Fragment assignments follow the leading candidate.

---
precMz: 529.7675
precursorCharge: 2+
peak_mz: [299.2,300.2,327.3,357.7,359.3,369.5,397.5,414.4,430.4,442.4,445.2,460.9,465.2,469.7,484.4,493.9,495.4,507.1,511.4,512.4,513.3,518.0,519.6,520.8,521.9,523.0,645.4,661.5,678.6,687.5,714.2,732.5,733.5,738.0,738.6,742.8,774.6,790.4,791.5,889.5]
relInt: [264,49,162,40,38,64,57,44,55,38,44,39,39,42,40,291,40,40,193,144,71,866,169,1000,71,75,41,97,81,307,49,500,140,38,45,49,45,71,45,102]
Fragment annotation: 359.3 y3, 430.4 y4, 645.4 y6, 732.5 y7, 327.3 b2, 414.4 b3, 299.2 a2, 520.8 precursor-H2O^2, 733.5 y7 isotope
Candidates:
* YYSQSAALR: probable
Calculated monoisotopic mass: 1057.5193 Da
Precursor mass error: +1.1 ppm
Intensity explained: 40%
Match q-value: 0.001
Neutral mass: 1057.520 Da
Order not fixed by the main ion series: Q4-S5, A7-R9

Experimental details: Organisms in this study: Bathymodiolus thermophilus and Bathymodiolus azoricus. Experimental condition: material: gill tissue. Cleaved with trypsin. Low-resolution MS/MS; allow 0.5 m/z on fragment masses.